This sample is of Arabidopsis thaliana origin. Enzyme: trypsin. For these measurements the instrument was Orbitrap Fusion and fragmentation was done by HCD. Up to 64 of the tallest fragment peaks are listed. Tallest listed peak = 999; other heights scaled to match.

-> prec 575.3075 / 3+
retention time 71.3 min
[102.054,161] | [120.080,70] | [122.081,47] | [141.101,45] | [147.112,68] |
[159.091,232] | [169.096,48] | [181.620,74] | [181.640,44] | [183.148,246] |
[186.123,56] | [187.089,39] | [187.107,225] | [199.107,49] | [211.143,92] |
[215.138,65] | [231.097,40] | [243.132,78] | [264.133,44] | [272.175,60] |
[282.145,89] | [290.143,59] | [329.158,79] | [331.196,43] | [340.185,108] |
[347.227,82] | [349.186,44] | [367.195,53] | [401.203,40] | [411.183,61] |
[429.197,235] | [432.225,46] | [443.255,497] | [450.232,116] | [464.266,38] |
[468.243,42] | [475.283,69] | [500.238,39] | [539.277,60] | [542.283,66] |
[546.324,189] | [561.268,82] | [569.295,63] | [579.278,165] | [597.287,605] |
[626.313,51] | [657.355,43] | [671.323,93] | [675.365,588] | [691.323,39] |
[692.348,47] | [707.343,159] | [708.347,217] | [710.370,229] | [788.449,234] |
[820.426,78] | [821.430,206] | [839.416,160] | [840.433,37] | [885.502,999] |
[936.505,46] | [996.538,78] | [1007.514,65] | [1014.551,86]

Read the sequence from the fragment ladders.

At charge 3+, a precursor m/z of 575.3075 gives a neutral mass of 1722.901 Da.

y ions: C-terminus first, starting mass water plus a proton (19.018):
y1 147.112: +128.094 = K
y3 347.227: +200.115 = a gap that may be L/I + S, or T + V (this step gives no order)
y4 475.283: +128.056 = Q
y5 546.324: +71.041 = A
y6 675.365: +129.041 = E
y7 788.449: +113.084 = L/I
y8 885.502: +97.053 = P
y9 1014.551: +129.049 = E
Step from the last y ion to MH+: 709.36 = a gap, left open

Stepping through the b ions from the N-terminus, beginning from a proton (1.007):
b2 169.096: +168.089 = a gap that may be A + P (this step gives no order)
b4 367.195: +198.099 = a gap that may be P + T (this step gives no order)
b5 468.243: +101.048 = T
b6 597.287: +129.044 = E
b7 710.370: +113.083 = L/I
b8 839.416: +129.046 = E

Partial sequence: <168.089><198.099>TELEPLEAQ<200.115>K. Mass does not tell L from I, so L stands for either.

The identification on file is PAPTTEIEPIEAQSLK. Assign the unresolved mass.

168.089: PA, 168.090 by calculation
198.099: PT, 198.100 by calculation
200.115: SL, 200.116 by calculation
Its calculated mass is 1722.904 Da, and the precursor gives 1722.901.

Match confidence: confident
Annotated peaks: 102.054 E immonium | 141.101 a2 | 147.112 y1 | 169.096 b2 | 183.148 internal-PI-CO | 199.107 internal-PT | 211.143 internal-PI | 215.138 internal-EI-CO | 231.097 internal-TE | 243.132 internal-EI | 340.185 internal-IEP | 347.227 y3 | 349.186 b4-H2O | 367.195 b4 | 429.197 internal-PTTE | 443.255 y8^2+ | 450.232 b5-H2O | 468.243 b5 | 475.283 y4 | 539.277 internal-PIEAQ | 542.283 internal-PTTEI | 546.324 y5 | 569.295 a6 | 579.278 b6-H2O | 597.287 b6 | 626.313 internal-PIEAQS | 657.355 y6-H2O | 671.323 internal-PTTEIE | 675.365 y6 | 710.370 b7 | 788.449 y7 | 839.416 b8 | 885.502 y8 | 996.538 y9-H2O | 1014.551 y9